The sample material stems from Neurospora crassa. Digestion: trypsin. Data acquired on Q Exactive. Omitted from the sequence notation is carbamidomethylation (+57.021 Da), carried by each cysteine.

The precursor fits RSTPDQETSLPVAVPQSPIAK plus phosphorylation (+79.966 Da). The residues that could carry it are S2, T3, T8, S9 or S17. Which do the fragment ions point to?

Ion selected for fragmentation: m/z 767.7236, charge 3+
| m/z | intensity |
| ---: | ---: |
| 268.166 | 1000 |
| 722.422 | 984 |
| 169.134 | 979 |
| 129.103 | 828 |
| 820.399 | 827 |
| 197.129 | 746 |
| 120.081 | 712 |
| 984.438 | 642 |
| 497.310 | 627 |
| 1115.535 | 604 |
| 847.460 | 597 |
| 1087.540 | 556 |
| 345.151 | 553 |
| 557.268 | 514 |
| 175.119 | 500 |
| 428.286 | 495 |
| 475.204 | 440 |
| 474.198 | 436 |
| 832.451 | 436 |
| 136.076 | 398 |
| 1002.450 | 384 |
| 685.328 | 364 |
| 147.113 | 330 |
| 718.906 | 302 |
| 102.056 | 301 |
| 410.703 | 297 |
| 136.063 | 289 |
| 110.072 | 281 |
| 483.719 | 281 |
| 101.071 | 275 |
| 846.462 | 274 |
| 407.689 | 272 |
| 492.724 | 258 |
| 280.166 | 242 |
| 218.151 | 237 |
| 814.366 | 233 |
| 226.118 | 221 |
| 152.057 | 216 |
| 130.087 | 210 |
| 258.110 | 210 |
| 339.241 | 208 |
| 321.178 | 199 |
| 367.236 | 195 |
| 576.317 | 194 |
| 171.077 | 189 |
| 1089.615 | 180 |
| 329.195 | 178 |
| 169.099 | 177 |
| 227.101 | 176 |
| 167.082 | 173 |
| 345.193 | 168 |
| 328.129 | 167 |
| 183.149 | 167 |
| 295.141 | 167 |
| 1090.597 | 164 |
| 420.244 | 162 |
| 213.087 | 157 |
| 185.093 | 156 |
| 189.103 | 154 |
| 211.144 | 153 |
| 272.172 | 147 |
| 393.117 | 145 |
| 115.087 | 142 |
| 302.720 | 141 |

The peptide is RSTPDQETSLPVAVPQS(+79.97)PIAK; the site is S17. y7+ at 820.399, b9+ at 1002.450 and b10+ at 1115.535 can be matched with the modification on S17, but not with it on S9. Supporting ion data: y7+ at 820.399, b9+ at 1002.450 and b10+ at 1115.535. Fit: S17, not T8. What is seen for b5+ at 557.268, y7+ at 820.399 and b10+ at 1115.535 fits S17 and does not fit T3.

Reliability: 99%
Peak assignments: Q immonium at 101.07; E immonium at 102.06; y1-H2O+ at 129.10; y1-NH3+ at 130.09; y1+ at 147.11; y2+ at 218.15; int PVA at 268.17; b3+ at 345.19; int PVAV at 367.24; int PQS(+79.97) at 393.12; b7++ at 407.69; y7++ at 410.70; y4+ at 428.29; b9-H2O++ at 492.72; y5-H3PO4+ at 497.31; b5+ at 557.27; b6+ at 685.33; y7-H3PO4+ at 722.42; b7+ at 814.37; y7+ at 820.40; b9-H2O+ at 984.44; b9+ at 1002.45; a10+ at 1087.54; b10+ at 1115.54